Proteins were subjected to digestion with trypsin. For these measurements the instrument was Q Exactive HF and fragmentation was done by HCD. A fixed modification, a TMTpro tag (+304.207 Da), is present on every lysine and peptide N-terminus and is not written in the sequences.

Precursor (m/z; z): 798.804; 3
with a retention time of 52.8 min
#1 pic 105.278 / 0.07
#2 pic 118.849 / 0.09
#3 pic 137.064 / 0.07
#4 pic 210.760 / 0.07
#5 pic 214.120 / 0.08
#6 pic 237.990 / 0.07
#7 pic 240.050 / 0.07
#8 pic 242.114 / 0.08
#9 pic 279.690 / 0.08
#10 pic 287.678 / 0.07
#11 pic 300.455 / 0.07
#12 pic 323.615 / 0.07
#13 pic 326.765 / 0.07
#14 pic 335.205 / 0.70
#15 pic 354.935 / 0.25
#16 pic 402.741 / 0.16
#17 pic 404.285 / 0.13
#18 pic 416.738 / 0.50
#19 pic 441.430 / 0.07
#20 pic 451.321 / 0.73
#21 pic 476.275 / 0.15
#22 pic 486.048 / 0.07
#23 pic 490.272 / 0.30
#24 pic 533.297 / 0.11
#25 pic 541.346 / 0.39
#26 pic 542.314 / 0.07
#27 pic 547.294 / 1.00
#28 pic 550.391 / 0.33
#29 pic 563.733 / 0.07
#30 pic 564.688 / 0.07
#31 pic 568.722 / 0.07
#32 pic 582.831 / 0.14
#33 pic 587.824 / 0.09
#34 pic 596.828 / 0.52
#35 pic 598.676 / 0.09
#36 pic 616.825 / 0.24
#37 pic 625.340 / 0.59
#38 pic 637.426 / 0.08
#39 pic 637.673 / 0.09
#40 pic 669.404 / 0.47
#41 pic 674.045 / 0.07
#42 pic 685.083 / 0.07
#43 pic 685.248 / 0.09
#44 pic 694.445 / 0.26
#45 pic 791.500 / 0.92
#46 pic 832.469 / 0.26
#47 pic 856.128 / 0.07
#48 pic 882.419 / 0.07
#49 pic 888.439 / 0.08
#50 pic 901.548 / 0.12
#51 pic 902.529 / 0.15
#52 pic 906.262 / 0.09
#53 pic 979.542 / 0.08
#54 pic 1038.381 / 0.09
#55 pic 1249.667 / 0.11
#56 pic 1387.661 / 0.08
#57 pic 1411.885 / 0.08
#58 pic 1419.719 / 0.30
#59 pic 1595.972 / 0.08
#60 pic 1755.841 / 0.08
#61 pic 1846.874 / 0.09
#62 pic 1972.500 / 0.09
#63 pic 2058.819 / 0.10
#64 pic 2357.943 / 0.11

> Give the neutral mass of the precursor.
Computed: 2393.390 Da. Method: (m/z − 1.00728) × 3.

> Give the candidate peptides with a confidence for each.
VHQYFNVGLIQPGSVK
Confidence: 99%

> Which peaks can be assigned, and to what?
214.120: internal NV | 242.114: internal PGS | 335.205: b3²⁺ | 404.285: b1 | 416.738: b4²⁺ | 451.321: y1 | 490.272: b5²⁺ | 541.346: b2 | 547.294: b6²⁺ | 550.391: y2 | 587.824: b7-H2O²⁺ | 596.828: b7²⁺ | 616.825: b8-NH3²⁺ | 625.340: b8²⁺ | 637.426: y3 | 669.404: b3 | 694.445: y4 | 791.500: y5 | 832.469: b4 | 901.548: y6-H2O | 902.529: y6-NH3 | 979.542: b5 | 1249.667: b8

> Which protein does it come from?
Complement C3 (C3, P01027), residues 1463 to 1478.